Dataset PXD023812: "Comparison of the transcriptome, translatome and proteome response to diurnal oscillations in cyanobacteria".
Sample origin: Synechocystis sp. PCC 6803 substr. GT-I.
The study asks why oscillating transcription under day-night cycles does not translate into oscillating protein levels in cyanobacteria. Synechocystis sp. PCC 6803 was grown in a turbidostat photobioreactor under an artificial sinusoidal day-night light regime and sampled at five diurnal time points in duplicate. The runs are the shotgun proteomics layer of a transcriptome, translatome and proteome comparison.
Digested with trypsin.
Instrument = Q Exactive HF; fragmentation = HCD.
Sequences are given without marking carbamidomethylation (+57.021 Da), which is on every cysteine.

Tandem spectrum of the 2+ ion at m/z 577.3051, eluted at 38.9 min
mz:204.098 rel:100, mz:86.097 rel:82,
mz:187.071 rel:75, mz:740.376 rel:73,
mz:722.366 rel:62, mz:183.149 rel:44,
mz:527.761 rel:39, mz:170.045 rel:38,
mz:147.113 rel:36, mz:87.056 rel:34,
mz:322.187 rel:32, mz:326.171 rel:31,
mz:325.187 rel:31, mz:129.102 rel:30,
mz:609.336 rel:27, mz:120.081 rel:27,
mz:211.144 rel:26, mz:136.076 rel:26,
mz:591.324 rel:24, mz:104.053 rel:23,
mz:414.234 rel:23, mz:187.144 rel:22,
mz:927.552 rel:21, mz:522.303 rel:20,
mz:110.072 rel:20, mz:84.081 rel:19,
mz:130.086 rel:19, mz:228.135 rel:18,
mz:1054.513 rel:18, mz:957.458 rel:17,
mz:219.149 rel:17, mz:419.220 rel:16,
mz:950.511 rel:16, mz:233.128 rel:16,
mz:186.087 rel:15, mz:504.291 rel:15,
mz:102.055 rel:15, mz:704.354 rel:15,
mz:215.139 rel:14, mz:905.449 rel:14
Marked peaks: {"y2": 204.098, "y4": 414.234, "b3": 322.187, "b5": 522.303, "b6": 609.336, "b7": 740.376, "b8²⁺": 419.220, "b9": 950.511, "y2-H2O": 186.087, "y2-NH3": 187.071, "b5-H2O": 504.291, "b6-H2O": 591.324, "b7-H2O": 722.366, "internal PI-CO": 183.149, "internal PI": 211.144, "internal IN": 228.135, "internal PIN": 325.187, "L/I immonium": 86.097, "N immonium": 87.056, "M immonium": 104.053, "H immonium": 110.072}
Interpretation: IAHSLSMPINA [almost certain]
Molecular formula: C50H84N14O15S
Calculated monoisotopic mass: 1152.5961 Da
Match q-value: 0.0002
Protein: Slr0948 protein (slr0948, P74315)
Organism: Synechocystis sp.
Precursor neutral mass: 1152.596 Da
Residues whose order the peaks leave open: I1-H3, S4-L5, N10-A11